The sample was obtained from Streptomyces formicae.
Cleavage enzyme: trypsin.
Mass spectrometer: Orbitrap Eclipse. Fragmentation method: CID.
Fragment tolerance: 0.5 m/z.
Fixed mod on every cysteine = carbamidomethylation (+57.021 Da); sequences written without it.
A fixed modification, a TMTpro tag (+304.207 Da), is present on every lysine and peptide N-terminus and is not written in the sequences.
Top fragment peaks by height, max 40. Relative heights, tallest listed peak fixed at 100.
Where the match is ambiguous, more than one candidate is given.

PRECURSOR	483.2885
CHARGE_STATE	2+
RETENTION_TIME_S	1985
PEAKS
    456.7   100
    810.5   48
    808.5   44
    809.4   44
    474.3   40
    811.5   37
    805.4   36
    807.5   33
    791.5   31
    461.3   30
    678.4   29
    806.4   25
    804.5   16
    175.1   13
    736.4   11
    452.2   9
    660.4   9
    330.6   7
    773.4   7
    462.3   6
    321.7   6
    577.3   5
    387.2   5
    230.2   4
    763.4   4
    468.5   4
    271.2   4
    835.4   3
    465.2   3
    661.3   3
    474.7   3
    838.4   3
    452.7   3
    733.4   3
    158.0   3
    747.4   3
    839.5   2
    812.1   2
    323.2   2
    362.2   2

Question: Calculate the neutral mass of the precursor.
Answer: Computed: 964.562 Da. Method: (m/z − 1.00728) × 2.

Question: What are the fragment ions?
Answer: 175.1 [y1 +R]; 362.2 [b1 +G]; 577.3 [b4 +GGT]; 678.4 [b5 +T]; 791.5 [b6 +I]; 158.0 [y1-17]; 271.2 [y2-17]; 660.4 [b5-18]; 773.4 [b6-18]; 763.4 [a6]; 474.3 [precursor-18^2]; 661.3 [b5-18 iso1]

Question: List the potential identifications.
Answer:
1. GGGTTIR (95%)

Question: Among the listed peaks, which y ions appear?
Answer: y1.